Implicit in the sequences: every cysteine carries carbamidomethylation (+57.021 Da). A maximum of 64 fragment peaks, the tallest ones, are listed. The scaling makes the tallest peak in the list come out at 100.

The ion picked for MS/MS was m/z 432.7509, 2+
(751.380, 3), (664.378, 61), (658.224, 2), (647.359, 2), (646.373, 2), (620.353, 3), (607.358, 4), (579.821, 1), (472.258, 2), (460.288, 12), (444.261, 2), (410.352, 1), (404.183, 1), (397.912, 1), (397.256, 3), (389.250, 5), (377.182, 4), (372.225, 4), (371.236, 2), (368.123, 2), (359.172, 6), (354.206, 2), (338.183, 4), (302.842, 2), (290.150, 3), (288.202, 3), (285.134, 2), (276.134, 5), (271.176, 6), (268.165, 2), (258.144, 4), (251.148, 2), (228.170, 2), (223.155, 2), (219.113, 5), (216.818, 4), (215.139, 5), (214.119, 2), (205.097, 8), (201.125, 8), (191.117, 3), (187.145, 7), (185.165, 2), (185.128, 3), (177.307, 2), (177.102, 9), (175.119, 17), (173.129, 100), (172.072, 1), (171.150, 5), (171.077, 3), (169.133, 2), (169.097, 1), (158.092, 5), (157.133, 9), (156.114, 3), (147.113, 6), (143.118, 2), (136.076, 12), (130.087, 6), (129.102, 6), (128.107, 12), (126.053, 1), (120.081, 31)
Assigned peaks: 120.081 immonium F; 158.092 y1-NH3; 173.129 a2; 175.119 y1; 177.102 internal GF-CO; 187.145 internal TI-CO; 191.117 internal FA-CO; 201.125 b2; 205.097 internal GF; 215.139 internal TI; 219.113 internal FA; 258.144 b3; 271.176 y2-NH3; 276.134 internal GFA; 288.202 y2; 371.236 y3-H2O; 372.225 y3-NH3; 377.182 internal GFAT; 389.250 y3; 460.288 y4; 607.358 y5; 646.373 y6-H2O; 647.359 y6-NH3; 664.378 y6
Leading candidate: SIGFATIR
Conf.: 99%
Modifications: none | Elemental formula: C39H65N11O11 | Backbone bonds with an ion: 6 of 7 | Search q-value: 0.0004 | Precursor neutral mass: 863.487 Da

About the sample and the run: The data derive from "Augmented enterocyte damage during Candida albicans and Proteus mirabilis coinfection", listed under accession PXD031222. Species in the dataset: Candida albicans and Proteus mirabilis HI4320. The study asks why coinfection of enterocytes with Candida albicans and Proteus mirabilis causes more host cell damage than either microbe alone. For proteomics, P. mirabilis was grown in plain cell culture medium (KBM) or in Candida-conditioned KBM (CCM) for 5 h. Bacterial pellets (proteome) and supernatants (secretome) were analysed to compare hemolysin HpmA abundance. Recorded for this sample: strain: HI4320; medium: KBM cell culture medium; treatment: none (unconditioned medium); time: 5 h. Enzymatic digestion was performed using trypsin. Instrument for these spectra: Q Exactive HF.